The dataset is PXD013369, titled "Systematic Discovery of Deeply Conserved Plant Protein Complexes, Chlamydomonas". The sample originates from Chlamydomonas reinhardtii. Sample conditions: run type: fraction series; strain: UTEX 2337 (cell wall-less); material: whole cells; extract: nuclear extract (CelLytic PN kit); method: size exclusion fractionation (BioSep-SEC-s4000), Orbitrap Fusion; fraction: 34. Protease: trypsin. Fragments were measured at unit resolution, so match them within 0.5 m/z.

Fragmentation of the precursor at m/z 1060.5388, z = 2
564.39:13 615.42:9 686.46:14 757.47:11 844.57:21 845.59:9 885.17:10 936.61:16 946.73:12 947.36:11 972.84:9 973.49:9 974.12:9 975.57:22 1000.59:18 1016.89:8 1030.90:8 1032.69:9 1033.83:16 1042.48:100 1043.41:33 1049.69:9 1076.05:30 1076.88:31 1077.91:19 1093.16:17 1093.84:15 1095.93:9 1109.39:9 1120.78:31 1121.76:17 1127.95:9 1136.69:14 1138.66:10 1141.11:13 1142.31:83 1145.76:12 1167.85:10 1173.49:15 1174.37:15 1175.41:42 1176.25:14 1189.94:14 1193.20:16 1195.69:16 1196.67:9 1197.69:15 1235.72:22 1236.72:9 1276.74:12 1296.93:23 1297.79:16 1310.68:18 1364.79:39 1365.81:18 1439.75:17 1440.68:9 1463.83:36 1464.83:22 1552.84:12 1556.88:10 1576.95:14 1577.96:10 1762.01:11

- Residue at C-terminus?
  R, that is, arginine.

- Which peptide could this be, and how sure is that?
  GGGLAVLLEDGYMSAAQAGALR
How sure: 99%

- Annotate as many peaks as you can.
  y6 615.42, y7 686.46, y8 757.47, y9 844.57, y9 M+1 845.59, y10 975.57, y11 1138.66, b12 1145.76, y12 1195.69, y12 M+1 1196.67, b13 1276.74, y13 1310.68, y14 1439.75, y14 M+1 1440.68, y15 1552.84, b19 1762.01

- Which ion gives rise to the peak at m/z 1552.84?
  mz=1552.84; ion=y15; description=the last 15 residues (LEDGYMSAAQAGALR), charge 1+

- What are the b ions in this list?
  b12, b13 and b19.

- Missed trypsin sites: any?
  None were missed.

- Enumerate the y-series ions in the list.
  y6, y7, y8, y9, y10, y11, y12, y13, y14 and y15.